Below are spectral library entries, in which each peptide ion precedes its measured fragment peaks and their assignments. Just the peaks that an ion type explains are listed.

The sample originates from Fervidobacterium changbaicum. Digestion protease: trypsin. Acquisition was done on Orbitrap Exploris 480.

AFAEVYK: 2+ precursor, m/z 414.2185
120.0808/10000 (immonium F)
129.1022/1731 (y1-H2O)
130.0865/542 (y1-NH3)
136.0756/1188 (immonium Y)
147.1127/1484 (y1)
173.0921/206 (int(AE-CO))
191.1178/6953 (a2)
201.0869/1737 (int(AE))
201.1226/690 (int(EV-CO))
219.1126/1777 (b2)
229.1182/258 (int(EV))
292.1663/390 (y2-H2O)
300.1555/1631 (int(AEV))
310.1761/3071 (y2)
348.1552/518 (int(FAE))
409.2448/1091 (y3)
447.2269/174 (int(FAEV))
463.2184/152 (int(AEVY))
520.2776/287 (y4-H2O)
538.2870/847 (y4)
609.3228/3904 (y5)
756.3917/784 (y6)
P(correct): 99%

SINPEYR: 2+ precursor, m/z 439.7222
136.0757/2578 (immonium Y)
158.0926/387 (y1-NH3)
173.1284/10000 (a2)
175.1188/1814 (y1)
201.1232/1875 (b2)
282.6419/1060 (y4^2+)
338.1821/1804 (y2)
467.2244/386 (y3)
547.2518/393 (y4-NH3)
564.2773/3430 (y4)
660.3093/318 (y5-H2O)
661.2886/958 (y5-NH3)
678.3207/4338 (y5)
P(correct): 99%

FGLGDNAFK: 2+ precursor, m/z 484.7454
120.0806/10000 (immonium F)
129.1020/919 (y1-H2O)
130.0848/225 (y1-NH3)
143.1175/429 (int(GL-CO))
147.1124/489 (y1)
171.1122/233 (int(GL))
177.1020/906 (a2)
205.0968/1115 (b2)
287.0974/232 (int(GDN))
294.1806/666 (y2)
358.1342/410 (int(GDNA))
365.2164/298 (y3)
479.2609/437 (y4)
651.3080/1962 (y6)
764.3915/745 (y7)
804.3929/148 (y8-NH3)
821.4129/1890 (y8)
P(correct): 99%

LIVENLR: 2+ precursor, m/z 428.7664
158.0925/416 (y1-NH3)
175.1188/2119 (y1)
199.1799/5939 (a2)
227.1736/1434 (b2)
288.2020/389 (y2)
402.2448/614 (y3)
531.2841/2292 (y4)
630.3547/10000 (y5)
743.4310/1564 (y6)
P(correct): 99%